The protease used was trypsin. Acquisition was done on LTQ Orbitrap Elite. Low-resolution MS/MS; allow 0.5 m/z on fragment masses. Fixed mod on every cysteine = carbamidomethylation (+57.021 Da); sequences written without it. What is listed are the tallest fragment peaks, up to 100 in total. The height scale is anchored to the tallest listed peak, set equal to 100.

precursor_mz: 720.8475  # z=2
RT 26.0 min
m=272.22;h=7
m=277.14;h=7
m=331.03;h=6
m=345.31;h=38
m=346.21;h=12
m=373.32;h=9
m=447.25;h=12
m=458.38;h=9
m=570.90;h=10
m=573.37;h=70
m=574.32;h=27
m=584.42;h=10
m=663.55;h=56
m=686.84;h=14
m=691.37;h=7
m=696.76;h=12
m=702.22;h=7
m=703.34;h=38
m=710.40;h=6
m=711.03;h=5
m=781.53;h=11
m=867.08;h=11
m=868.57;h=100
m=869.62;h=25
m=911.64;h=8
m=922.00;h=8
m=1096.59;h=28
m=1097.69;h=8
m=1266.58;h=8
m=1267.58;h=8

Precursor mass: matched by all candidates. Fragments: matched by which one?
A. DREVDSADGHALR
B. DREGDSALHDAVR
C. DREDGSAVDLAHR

Selected: B, DREGDSALHDAVR. For the b and y ions, the match counts are 4 for A, 12 for B and 8 for C.

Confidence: near certain
Ion assignments: 272.22 b2 | 345.31 y3 | 373.32 a3 | 458.38 b4 | 573.37 b5 | 574.32 b5 13C | 584.42 b11++ | 663.55 y12++ | 703.34 a7 | 710.40 y6 | 781.53 y7 | 868.57 y8 | 869.62 y8 13C | 1096.59 b10 | 1097.69 b10 13C | 1266.58 b12 | 1267.58 b12 13C